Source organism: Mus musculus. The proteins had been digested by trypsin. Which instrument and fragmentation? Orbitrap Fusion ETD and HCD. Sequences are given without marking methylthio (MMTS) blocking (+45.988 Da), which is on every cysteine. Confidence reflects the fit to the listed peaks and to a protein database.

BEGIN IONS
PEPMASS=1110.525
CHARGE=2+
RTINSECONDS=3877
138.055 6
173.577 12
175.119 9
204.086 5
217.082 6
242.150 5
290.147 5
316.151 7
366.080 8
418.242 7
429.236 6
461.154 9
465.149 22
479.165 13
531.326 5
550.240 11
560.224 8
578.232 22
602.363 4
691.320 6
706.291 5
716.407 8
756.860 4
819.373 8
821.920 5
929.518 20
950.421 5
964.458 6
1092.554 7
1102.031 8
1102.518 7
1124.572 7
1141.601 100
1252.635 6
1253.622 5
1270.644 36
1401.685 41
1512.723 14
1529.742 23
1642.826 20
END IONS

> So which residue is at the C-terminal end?
Arginine (R)

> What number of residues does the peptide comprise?
The peptide has 19 residues.

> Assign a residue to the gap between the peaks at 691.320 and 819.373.
The gap equals 128.053 and corresponds to glutamine (Q), which has a residue mass of 128.059.

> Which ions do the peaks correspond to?
175.119: y1 +R | 290.147: y2 +D | 418.242: y3 +K | 531.326: y4 +L | 602.363: y5 +A | 716.407: y6 +N | 929.518: y8 +NV | 1141.601: y10 +PD | 1270.644: y11 +E | 1401.685: y12 +M | 1529.742: y13 +Q | 1642.826: y14 +L | 821.920: y14++ | 479.165: b4 | 578.232: b5 +V | 691.320: b6 +L | 819.373: b7 +Q | 950.421: b8 +M | 1124.572: y10-NH3 | 1252.635: y11-H2O | 1253.622: y11-NH3 | 1512.723: y13-NH3 | 756.860: y13-NH3++ | 461.154: b4-H2O | 560.224: b5-H2O | 550.240: a5 | 217.082: internal SE | 242.150: internal LQ | 316.151: internal SEV | 366.080: internal CSE | 429.236: internal SEVL | 465.149: internal CSEV

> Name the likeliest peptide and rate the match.
ICSEVLQMEPDNVNALKDR
Probability correct: 0.99

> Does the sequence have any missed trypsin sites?
Cleavage was missed after K17, for a total of 1.